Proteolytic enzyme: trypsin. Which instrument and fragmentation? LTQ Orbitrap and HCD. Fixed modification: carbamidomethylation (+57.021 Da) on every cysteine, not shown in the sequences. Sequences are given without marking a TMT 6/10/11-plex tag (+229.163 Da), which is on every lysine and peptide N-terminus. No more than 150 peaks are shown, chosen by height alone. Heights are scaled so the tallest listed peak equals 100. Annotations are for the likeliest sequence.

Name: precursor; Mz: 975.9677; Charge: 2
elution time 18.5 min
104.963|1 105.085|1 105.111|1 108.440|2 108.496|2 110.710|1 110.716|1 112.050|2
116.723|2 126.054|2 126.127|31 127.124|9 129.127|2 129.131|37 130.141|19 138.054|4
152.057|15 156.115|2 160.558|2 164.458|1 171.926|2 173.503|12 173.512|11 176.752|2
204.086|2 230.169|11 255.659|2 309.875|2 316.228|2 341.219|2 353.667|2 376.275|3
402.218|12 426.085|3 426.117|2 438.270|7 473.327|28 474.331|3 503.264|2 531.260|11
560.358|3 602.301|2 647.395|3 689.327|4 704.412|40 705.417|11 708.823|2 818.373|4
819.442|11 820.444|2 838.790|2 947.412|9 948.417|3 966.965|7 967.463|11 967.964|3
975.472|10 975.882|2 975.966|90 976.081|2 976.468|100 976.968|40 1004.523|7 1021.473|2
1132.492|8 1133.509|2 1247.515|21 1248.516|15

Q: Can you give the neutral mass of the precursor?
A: Applying (m/z − 1.00728) × 2 yields 1949.921 Da.

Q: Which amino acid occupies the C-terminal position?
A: K, lysine.

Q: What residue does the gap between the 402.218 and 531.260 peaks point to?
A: Measured gap 129.042 versus residue mass 129.043: a match to glutamate (E).

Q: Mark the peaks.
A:
126.127  reporter ion
127.124  reporter ion
129.127  reporter ion
129.131  reporter ion
130.141  reporter ion
230.169  whole tag
376.275  y1
402.218  b2
473.327  y2
474.331  y2 isotope
503.264  a3
531.260  b3
560.358  y3
602.301  b4
647.395  y4
689.327  b5
704.412  y5
705.417  y5 isotope
818.373  b6
819.442  y6
820.444  y6 isotope
947.412  b7
948.417  b7 isotope
966.965  precursor-18^2
967.463  precursor-17^2
967.964  precursor-17^2 isotope
975.966  precursor^2
976.468  precursor^2 isotope
976.968  precursor^2 2nd isotope
1004.523  y8
1132.492  b9
1247.515  b10
1248.516  b10 isotope

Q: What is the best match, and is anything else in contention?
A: {"GDEASEEGQN[Deamidated]GSSPK": "secure"}